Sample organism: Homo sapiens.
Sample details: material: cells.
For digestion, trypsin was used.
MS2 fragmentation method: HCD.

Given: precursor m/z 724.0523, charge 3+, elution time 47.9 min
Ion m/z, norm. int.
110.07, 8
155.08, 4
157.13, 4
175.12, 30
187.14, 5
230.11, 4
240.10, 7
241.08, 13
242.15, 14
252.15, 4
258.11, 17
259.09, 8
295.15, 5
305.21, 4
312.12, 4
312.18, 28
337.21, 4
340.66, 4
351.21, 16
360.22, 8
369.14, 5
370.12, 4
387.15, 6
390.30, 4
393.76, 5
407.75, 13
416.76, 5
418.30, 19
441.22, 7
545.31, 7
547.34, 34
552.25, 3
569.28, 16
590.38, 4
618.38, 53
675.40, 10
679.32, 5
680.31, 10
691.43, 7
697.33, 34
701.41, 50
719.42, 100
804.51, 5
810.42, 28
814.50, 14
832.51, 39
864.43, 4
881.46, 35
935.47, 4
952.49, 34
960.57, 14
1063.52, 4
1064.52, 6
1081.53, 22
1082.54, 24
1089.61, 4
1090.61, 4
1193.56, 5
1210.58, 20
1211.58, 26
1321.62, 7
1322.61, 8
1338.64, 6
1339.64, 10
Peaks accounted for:
m/z 175.12: y(1)+
m/z 312.18: y(2)+
m/z 441.22: y(3)+
m/z 569.28: y(4)+
m/z 697.33: y(5)+
m/z 810.42: y(6)+
m/z 881.46: y(7)+
m/z 952.49: y(8)+
m/z 1081.53: y(9)+
m/z 1210.58: y(10)+
m/z 1338.64: y(11)+
m/z 418.30: b(1)+
m/z 547.34: b(2)+
m/z 618.38: b(3)+
m/z 719.42: b(4)+
m/z 832.51: b(5)+
m/z 960.57: b(6)+
m/z 1089.61: b(7)+
m/z 295.15: y(2)-NH3+
m/z 552.25: y(4)-NH3+
m/z 679.32: y(5)-H2O+
m/z 680.31: y(5)-NH3+
m/z 340.66: y(5)-NH3++
m/z 864.43: y(7)-NH3+
m/z 935.47: y(8)-NH3+
m/z 1063.52: y(9)-H2O+
m/z 1321.62: y(11)-NH3+
m/z 701.41: b(4)-H2O+
m/z 814.50: b(5)-H2O+
m/z 390.30: a(1)+
m/z 590.38: a(3)+
m/z 691.43: a(4)+
m/z 804.51: a(5)+
m/z 230.11: QE-CO internal
m/z 240.10: QE-H2O internal
m/z 241.08: EE-H2O internal
m/z 242.15: LQ internal
m/z 258.11: QE internal
m/z 259.09: EE internal
m/z 369.14: QEE-H2O internal
m/z 387.15: QEE internal
m/z 110.07: Imm-H
m/z 305.21: cleaved tag
m/z 1082.54: y(9)+ 13C
m/z 1090.61: b(7)+ 13C
m/z 1211.58: y(10)+ 13C
m/z 1322.61: y(11)-NH3+ 13C
Interpretation: (tmtpro)-LEATLQEEAAIQQEHR, 99%
PTMs: a TMTpro tag on the N-terminus
Elemental formula: C86[13C]7H153N25[15N]2O32
Bonds covered: 15 of 15
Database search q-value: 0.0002
Protein: Mitochondrial proton/calcium exchanger protein (LETM1, O95202)